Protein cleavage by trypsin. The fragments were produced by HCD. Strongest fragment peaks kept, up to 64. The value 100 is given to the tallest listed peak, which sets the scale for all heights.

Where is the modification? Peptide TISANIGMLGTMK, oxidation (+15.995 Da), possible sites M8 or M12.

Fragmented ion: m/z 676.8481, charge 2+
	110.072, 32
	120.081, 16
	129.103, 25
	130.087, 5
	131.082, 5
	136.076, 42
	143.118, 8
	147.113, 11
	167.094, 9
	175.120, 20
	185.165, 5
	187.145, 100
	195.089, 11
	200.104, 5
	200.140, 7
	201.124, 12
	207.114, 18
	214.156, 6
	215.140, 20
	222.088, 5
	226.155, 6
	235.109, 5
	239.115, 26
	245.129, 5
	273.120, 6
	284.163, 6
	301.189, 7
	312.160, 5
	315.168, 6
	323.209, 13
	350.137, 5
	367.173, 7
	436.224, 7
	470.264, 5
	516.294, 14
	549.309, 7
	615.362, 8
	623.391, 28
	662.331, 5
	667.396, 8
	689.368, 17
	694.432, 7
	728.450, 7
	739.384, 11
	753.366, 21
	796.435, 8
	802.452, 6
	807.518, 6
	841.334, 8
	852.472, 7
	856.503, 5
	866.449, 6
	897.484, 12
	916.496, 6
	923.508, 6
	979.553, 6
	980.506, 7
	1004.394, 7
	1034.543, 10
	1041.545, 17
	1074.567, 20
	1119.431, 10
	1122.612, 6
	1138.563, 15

Fits M8, not M12: y4 at 436.224 and y5 at 549.309. The site is M8, and the peptide is written TISANIGM(+15.99)LGTMK.

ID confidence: very high
Annotated peaks:
129.103 y1-18
130.087 y1-17
147.113 y1
187.145 a2
215.140 b2
273.120 internal SAN
284.163 b3-18
436.224 y4
549.309 y5
689.368 y7-64
753.366 y7
802.452 y8-64
866.449 y8
916.496 y9-64
1074.567 y11-64
1138.563 y11
Probably co-isolated: KPAVDPMIAQAVLAPPKPGK [z=3] - b2 226.155, y3 301.189, y6 623.391, b7 739.384, b8 852.472, b9 923.508